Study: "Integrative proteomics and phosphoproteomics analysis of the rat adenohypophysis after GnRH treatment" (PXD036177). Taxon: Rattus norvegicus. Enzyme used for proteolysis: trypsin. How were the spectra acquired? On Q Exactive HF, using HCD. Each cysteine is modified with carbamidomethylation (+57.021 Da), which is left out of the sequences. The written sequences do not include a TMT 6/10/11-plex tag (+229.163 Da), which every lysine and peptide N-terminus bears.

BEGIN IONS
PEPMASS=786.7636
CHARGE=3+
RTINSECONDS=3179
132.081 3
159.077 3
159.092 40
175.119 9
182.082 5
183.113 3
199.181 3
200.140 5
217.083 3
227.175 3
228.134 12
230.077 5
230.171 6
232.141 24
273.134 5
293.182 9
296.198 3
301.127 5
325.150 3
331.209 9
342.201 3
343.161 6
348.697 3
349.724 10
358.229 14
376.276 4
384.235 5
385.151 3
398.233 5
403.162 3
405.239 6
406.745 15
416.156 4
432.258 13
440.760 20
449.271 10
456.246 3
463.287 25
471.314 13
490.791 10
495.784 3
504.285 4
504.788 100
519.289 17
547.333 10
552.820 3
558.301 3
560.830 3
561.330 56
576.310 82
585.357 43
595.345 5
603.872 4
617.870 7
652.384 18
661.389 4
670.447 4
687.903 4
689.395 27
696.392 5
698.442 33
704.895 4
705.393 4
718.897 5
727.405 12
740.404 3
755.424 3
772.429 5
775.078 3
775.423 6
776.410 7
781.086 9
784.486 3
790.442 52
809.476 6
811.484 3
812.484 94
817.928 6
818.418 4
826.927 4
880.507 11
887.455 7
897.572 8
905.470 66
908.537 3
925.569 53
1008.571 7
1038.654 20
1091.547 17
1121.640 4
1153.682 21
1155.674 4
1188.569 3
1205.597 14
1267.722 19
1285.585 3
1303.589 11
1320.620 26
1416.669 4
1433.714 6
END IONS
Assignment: QLNLNLLDNWDTLGSTVGR (almost certain)
Elemental formula: C100[13C]4H169N28[15N]O33
Precursor error: +6.3 ppm
Matched intensity: 64%
From protein: Apolipoprotein A-I (Apoa1, P04639)
Precursor neutral mass: 2357.269 Da
Stretches of unproven order: none
Fragment annotation: 159.09 (imm W), 175.12 (y1), 199.18 (int(LL-28)), 200.14 (int(LN-28)), 217.08 (int(DT)), 227.18 (int(LL)), 228.13 (int(LN)), 230.08 (int(DN)), 230.17 (intact tag), 232.14 (y2), 273.13 (int(NW-28)), 301.13 (int(NW)), 331.21 (y3), 342.20 (int(LLD)), 343.16 (int(LDN)), 358.23 (b1), 385.15 (int(WDT-18)), 403.16 (int(WDT)), 416.16 (int(DNW)), 432.26 (y4), 456.25 (int(NLLD)), 471.31 (b2), 519.29 (y5), 558.30 (y6-18), 576.31 (y6), 585.36 (b3), 670.45 (a4), 689.40 (y7), 698.44 (b4), 772.43 (y8-18), 781.09 (precursor-17(3+)), 784.49 (a5), 790.44 (y8), 812.48 (b5), 887.46 (y16(2+)), 897.57 (a6), 905.47 (y9), 908.54 (b6-17), 925.57 (b6), 1038.65 (b7), 1091.55 (y10), 1153.68 (b8), 1188.57 (y11-17), 1205.60 (y11), 1267.72 (b9), 1303.59 (y12-17), 1320.62 (y12), 1416.67 (y13-17), 1433.71 (y13)